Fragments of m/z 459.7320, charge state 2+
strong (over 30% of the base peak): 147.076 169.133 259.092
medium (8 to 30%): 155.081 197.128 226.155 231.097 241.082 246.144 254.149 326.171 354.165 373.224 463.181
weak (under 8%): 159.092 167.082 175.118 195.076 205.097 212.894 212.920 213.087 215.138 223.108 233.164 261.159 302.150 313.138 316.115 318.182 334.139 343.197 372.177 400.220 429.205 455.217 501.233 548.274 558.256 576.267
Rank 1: EEIFGPVQ
How sure: near certain, 99%
Close rivals: none close
Mods: none
Theoretical neutral mass: 917.4494 Da
Matched intensity: 77%
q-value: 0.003
Neutral mass: 917.449 Da
Termini: one end was not made by the enzyme
Annotation: 147.076 y1; 155.081 int(GP); 169.133 int(PV-CO); 197.128 int(PV); 205.097 int(FG); 231.097 a2; 233.164 int(IF-CO); 241.082 b2-H2O; 246.144 y2; 254.149 int(GPV); 259.092 b2; 261.159 int(IF); 302.150 int(FGP); 318.182 int(IFG); 326.171 y3-NH3; 343.197 y3; 354.165 b3-H2O; 372.177 b3; 400.220 y4; 501.233 b4-H2O; 548.274 a5; 558.256 b5-H2O; 576.267 b5

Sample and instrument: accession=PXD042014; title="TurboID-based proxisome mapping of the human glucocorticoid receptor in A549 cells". Species sampled: Homo sapiens. Experimental condition: strain: A549; material: cells; extract: streptavidin pull-down of biotinylated proteins. Enzymatic digestion was performed using trypsin. Instrument: Q Exactive HF (fragmentation by HCD).